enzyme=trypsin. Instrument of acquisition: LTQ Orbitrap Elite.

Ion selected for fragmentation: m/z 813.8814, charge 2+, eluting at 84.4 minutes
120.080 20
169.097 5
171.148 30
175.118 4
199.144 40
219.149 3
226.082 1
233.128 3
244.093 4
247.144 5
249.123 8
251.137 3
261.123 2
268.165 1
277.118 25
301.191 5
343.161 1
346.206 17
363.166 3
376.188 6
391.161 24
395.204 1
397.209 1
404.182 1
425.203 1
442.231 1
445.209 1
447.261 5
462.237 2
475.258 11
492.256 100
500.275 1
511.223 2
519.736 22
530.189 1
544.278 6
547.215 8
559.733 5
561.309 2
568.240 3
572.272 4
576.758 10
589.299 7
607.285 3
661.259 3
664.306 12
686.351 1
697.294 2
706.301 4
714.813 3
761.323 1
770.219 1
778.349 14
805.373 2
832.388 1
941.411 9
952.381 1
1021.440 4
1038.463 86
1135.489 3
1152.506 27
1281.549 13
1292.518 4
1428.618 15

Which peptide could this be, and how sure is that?
VVFENPYNGDPGYR (confidence 99%)

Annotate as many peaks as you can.
492.256 (y4), 1038.463 (y9), 199.144 (b2), 171.148 (a2), 1152.506 (y10), 277.118 (internal FE), 391.161 (internal FEN), 519.736 (y9 2+), 120.080 (imm(F)), 1428.618 (y12), 778.349 (y7), 1281.549 (y11), 664.306 (y6), 475.258 (b4), 576.758 (y10 2+), 941.411 (y8), 547.215 (internal PYNGD), 249.123 (internal FE-CO), 589.299 (b5), 376.188 (internal VFE), 447.261 (a4), 247.144 (internal VF), 1021.440 (y9-NH3), 572.272 (b5-NH3), 175.118 (y1), 244.093 (internal EN), 706.301 (y12-NH3 2+), 714.813 (y12 2+), 607.285 (y5), 219.149 (internal VF-CO), 568.240 (y10-NH3 2+), 233.128 (internal PY-CO), 261.123 (internal PY), 511.223 (y9-NH3 2+), 805.373 (precursor-NH3 2+), 395.204 (y3), 686.351 (b6), 226.082 (internal EN-H2O), 761.323 (y7-NH3), 832.388 (b7-NH3)

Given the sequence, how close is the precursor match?
A theoretical m/z of 813.8810 puts the error at +0.5 ppm.

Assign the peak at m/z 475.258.
m/z 475.258 = b4; the first 4 residues (VVFE), charge 1+.

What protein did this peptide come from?
Venom allergen/ancylostoma secreted protein-like 9 (G4XWX8), residues 132 to 145.

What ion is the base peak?
The peak at m/z 492.256 is the ion y4, which here means the last 4 residues (PGYR), charge 1+.